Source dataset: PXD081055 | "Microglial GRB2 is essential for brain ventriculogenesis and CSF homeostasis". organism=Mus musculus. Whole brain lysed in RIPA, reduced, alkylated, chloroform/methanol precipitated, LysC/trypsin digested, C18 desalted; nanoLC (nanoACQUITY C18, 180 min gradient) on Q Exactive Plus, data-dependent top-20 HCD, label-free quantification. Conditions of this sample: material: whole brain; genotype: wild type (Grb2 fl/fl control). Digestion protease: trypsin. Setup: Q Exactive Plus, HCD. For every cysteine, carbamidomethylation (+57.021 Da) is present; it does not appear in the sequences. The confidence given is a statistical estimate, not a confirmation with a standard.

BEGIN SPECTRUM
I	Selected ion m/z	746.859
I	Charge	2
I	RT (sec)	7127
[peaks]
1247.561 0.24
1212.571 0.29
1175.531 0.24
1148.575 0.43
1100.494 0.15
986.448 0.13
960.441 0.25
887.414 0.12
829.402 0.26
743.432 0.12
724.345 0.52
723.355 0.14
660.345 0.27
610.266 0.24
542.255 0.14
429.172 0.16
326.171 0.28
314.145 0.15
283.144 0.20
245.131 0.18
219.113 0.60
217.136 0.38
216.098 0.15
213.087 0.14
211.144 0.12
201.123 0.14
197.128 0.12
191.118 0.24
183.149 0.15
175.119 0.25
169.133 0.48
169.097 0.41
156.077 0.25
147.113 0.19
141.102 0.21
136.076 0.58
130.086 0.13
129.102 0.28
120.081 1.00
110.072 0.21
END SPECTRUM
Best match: FAVSQMSSLLDSAH [near certain, 99%]
PTMs: none | Share of listed intensity explained: 33% | Cleavages seen: 8 of 13 | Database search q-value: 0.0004 | Precursor neutral mass: 1491.703 Da | Peptide ends: one end was not made by the enzyme
Fragment annotation:
ion	m/z
imm. H	110.072
imm. F	120.081
y(1)	156.077
a(2)	191.118
b(2)	219.113
y(3)	314.145
y(4)	429.172
y(5)	542.255
y(8)	829.402
y(9)	960.441
y(11)	1175.531